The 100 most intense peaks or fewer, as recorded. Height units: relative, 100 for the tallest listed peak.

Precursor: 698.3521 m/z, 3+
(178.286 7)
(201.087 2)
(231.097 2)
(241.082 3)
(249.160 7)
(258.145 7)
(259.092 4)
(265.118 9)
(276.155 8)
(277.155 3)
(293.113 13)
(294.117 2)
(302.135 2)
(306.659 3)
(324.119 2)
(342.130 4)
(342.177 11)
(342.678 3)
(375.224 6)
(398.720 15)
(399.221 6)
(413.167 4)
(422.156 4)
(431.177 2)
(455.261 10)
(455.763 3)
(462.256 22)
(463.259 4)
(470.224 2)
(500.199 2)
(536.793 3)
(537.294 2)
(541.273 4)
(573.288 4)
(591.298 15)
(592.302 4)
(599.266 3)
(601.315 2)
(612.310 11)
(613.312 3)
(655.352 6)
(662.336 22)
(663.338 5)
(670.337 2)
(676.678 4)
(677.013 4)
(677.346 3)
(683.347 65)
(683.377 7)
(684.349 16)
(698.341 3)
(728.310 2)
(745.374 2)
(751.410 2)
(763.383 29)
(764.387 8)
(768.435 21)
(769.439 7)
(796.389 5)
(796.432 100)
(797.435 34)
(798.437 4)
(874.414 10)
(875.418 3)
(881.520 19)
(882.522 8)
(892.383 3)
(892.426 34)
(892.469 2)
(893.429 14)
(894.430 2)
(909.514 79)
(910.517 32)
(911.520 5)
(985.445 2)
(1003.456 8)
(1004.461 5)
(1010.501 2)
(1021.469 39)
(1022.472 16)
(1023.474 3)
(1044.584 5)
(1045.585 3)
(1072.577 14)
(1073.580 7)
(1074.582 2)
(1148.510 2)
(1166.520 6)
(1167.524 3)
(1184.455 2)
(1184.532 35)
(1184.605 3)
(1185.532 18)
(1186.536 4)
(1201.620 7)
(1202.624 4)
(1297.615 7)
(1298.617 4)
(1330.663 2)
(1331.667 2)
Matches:
1. RPASEAALLYEETAESVEK | confident
PTMs: none
Precursor error: +1.0 ppm
Backbone bonds with an ion: 13 of 18
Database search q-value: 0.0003
Protein match: Heat shock protein 15 (hslR, P0ACH0)
Protein positions: 76-94
Stretches of unproven order: R1-E5, E18-K19
Annotation: EA internal 201.087, ET internal 231.097, EE-H2O internal 241.082, LY-CO internal 249.160, y_2-H2O 258.145, EE internal 259.092, YE-CO internal 265.118, y_2 276.155, LY internal 277.155, YE internal 293.113, YE internal iso1 294.117, ETA internal 302.135, b_6++ 306.659, b_7++ 342.177, b_7++ iso1 342.678, y_3 375.224, b_8++ 398.720, b_8++ iso1 399.221, YEE internal 422.156, EETA internal 431.177, b_9++ 455.261, b_9++ iso1 455.763, y_4 462.256, y_4 iso1 463.259, b_10++ 536.793, b_10++ iso1 537.294, b_5 541.273, y_5-H2O 573.288, y_5 591.298, y_5 iso1 592.302, b_11++ 601.315, b_6 612.310, b_6 iso1 613.312, a_7 655.352, y_6 662.336, y_6 iso1 663.338, b_7 683.347, b_7 iso1 684.349, y_7-H2O 745.374, y_7 763.383, y_7 iso1 764.387, a_8 768.435, a_8 iso1 769.439, b_8 796.432, b_8 iso1 797.435, b_8 iso2 798.437, y_8-H2O 874.414, y_8-H2O iso1 875.418, a_9 881.520, a_9 iso1 882.522, y_8 892.426, y_8 iso1 893.429, y_8 iso2 894.430, b_9 909.514, b_9 iso1 910.517, b_9 iso2 911.520, y_9-H2O 1003.456, y_9-H2O iso1 1004.461, y_9 1021.469, y_9 iso1 1022.472, y_9 iso2 1023.474, a_10 1044.584, a_10 iso1 1045.585, b_10 1072.577, b_10 iso1 1073.580, b_10 iso2 1074.582, y_10-H2O 1166.520, y_10-H2O iso1 1167.524, y_10 1184.532, b_11-NH3 1184.605, y_10 iso1 1185.532, y_10 iso2 1186.536, b_11 1201.620, b_11 iso1 1202.624, y_11 1297.615, y_11 iso1 1298.617, b_12 1330.663, b_12 iso1 1331.667

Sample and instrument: The sample analysed here came from Escherichia coli. Sample conditions: run type: fraction series; strain: K12; material: affinity pull-down eluate from cell lysate; genotype: SPA-tagged nusG; treatment: anti-FLAG pull-down, bait NusG; extract: sulfo-SDA crosslinked tryptic peptides, peptide size exclusion fraction; fraction: SEC fraction 08. Proteolysis: trypsin. The measurements were made on Orbitrap Fusion Lumos.